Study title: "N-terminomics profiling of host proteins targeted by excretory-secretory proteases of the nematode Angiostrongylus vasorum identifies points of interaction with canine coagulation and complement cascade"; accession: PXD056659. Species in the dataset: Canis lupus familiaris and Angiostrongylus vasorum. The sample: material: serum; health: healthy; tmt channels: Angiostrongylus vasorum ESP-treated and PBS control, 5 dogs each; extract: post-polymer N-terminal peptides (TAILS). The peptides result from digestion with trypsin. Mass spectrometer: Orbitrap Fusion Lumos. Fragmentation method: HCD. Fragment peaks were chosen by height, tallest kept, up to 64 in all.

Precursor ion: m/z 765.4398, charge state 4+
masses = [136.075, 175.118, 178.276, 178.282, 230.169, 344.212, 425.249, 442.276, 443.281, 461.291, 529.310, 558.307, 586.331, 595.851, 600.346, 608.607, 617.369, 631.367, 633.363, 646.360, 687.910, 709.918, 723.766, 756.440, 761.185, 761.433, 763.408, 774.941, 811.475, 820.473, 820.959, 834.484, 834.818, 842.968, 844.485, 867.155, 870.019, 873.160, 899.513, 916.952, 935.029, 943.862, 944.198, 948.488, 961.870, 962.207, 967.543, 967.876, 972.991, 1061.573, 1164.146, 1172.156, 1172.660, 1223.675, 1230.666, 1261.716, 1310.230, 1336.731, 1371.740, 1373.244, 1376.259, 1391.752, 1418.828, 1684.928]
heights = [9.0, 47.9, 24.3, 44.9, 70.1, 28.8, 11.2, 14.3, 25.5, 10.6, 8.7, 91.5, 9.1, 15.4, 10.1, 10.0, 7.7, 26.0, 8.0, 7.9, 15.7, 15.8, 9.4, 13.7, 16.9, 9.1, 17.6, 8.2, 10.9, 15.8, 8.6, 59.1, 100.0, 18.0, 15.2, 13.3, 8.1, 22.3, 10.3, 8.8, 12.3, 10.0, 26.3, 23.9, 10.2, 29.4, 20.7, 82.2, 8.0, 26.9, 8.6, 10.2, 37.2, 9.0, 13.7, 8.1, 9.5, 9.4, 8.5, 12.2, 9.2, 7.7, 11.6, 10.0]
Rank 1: [TMT6plex]-NVN[Deamidated]FQK[TMT6plex]AIHEK[TMT6plex]LGQYASPVAR
Posterior probability: 0.99
Also possible: none
Modified residues: a TMT 6/10/11-plex tag on the N-terminus, deamidation on N3, a TMT 6/10/11-plex tag on K6 and a TMT 6/10/11-plex tag on K11
Monoisotopic mass: 3057.7332 Da
Explained intensity: 62%
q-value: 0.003
Precursor neutral mass: 3057.730 Da
Annotation: imm(Y) at 136.08, y1 at 175.12, tag ion at 230.17, b1 at 344.21, y4-NH3 at 425.25, y4 at 442.28, b2 at 443.28, y5 at 529.31, b3 at 558.31, b6^2+ at 595.85, y6 at 600.35, b7^2+ at 631.37, b8^2+ at 687.91, y11^2+ at 709.92, b9^2+ at 756.44, prec-NH3^4+ at 761.19, prec-NH3^4+ 13C at 761.43, y7 at 763.41, b15^3+ at 820.47, b10^2+ at 820.96, y18^3+ at 834.48, y18^3+ 13C at 834.82, y13^2+ at 842.97, b17^3+ at 873.16, y14^2+ at 899.51, y15^2+ at 935.03, y9 at 948.49, b20^3+ at 962.21, y10 at 1061.57, y11 at 1418.83, y13 at 1684.93